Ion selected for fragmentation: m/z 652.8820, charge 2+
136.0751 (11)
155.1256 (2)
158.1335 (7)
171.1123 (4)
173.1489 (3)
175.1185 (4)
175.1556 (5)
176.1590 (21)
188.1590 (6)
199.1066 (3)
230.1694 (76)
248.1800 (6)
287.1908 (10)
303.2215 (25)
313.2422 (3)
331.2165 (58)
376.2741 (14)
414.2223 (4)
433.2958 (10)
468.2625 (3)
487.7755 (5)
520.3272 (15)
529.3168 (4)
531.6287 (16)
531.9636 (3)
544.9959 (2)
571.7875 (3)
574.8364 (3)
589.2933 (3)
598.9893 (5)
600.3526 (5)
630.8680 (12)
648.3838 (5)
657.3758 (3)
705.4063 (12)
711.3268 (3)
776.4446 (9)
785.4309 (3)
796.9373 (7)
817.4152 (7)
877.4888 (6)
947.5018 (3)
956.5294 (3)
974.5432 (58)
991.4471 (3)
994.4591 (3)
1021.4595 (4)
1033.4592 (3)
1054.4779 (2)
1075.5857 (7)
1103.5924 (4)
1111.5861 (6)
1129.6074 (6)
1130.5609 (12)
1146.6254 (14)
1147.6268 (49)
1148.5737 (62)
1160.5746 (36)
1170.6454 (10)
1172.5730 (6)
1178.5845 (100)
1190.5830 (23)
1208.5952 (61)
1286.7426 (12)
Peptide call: (tmt)-TPTAGQSGK(tmt)
Estimated probability: 0.99
Backbone bonds with an ion: 8 of 8 | Order taken from the database: none
Peak assignments: 376.2741 = y1 | 433.2958 = y2 | 520.3272 = y3 | 648.3838 = y4 | 705.4063 = y5 | 776.4446 = y6 | 877.4888 = y7 | 974.5432 = y8 | 487.7755 = y8(2+) | 331.2165 = b1 | 529.3168 = b3 | 600.3526 = b4 | 657.3758 = b5 | 785.4309 = b6 | 956.5294 = y8-H2O | 303.2215 = a1 | 230.1694 = intact tag

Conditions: The sample was prepared from Nematostella vectensis. Conditions of this sample: material: decellularized mesoglea (extracellular matrix). Enzyme: trypsin. For these measurements the instrument was Q Exactive.